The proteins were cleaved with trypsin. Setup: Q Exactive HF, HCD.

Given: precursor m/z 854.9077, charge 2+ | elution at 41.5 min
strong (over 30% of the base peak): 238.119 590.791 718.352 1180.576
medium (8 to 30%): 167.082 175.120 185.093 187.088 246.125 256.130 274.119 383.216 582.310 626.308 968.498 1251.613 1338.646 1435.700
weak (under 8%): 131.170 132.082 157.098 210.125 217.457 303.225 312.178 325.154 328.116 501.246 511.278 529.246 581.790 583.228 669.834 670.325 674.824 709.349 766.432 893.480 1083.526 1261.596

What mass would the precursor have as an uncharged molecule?
From (m/z − 1.00728) × 2 we get 1707.801 Da.

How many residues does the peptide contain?
Residues: 15.

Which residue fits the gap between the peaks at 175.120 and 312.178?
The observed gap, 137.058, agrees with the residue mass of histidine (H), 137.059.

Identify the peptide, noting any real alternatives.
SWPSAPDDSK[Propionyl]AQAHR (90%)

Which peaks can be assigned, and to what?
y10 1180.576
y13 2+ 718.352
y10 2+ 590.791
PSA-H2O internal 238.119
y13 1435.700
b2 274.119
y11 2+ 626.308
a2 246.125
PSA internal 256.130
y12 1338.646
y8 968.498
y1 175.120
PS-H2O internal 167.082
y11 1251.613
y5 582.310
PS internal 185.093
y3 383.216
y2 312.178
y12 2+ 669.834
y9 1083.526
y13-H2O 2+ 709.349
y6 766.432
y4 511.278
y10-H2O 2+ 581.790
PS-CO internal 157.098
PDD internal 328.116
a5 501.246
b5 529.246

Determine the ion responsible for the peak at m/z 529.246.
m/z: 529.246 | Ion: b5 | Description: the first 5 residues (SWPSA), charge 1+

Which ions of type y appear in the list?
y1, y2, y3, y4, y5, y6, y8, y9, y10, y11, y12 and y13.

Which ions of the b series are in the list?
b2 and b5.